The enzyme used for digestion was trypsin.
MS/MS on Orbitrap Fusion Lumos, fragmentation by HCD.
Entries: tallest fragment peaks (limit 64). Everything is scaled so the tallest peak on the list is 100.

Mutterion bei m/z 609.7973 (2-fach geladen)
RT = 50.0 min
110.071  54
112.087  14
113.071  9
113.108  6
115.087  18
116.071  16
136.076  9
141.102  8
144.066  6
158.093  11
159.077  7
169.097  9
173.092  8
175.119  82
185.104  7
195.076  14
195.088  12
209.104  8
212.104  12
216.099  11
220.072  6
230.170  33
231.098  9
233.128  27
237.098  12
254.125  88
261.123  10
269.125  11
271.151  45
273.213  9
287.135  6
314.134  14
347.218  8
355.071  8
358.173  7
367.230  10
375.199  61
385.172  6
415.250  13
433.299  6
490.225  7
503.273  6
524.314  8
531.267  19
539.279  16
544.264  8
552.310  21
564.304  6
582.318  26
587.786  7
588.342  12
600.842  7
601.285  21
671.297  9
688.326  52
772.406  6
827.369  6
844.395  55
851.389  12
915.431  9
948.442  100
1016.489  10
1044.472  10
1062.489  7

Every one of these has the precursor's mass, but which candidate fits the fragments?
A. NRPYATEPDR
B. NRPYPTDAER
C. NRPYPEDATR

B

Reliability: secure, 99%
Peak identities: 112.087: immonium R-NH3, 136.076: immonium Y, 158.093: y1-NH3, 175.119: y1, 233.128: int. PY-CO, 254.125: b2-NH3, 261.123: int. PY, 271.151: b2, 287.135: y2-NH3, 314.134: int. PTD, 358.173: y3-NH3, 375.199: y3, 385.172: int. PTDA, 490.225: y4, 503.273: a4, 531.267: b4, 544.264: y9-NH3++, 601.285: precursor-NH3++, 671.297: y6-NH3, 688.326: y6, 827.369: b7-NH3, 844.395: b7, 851.389: y7, 915.431: b8, 948.442: y8, 1016.489: a9, 1044.472: b9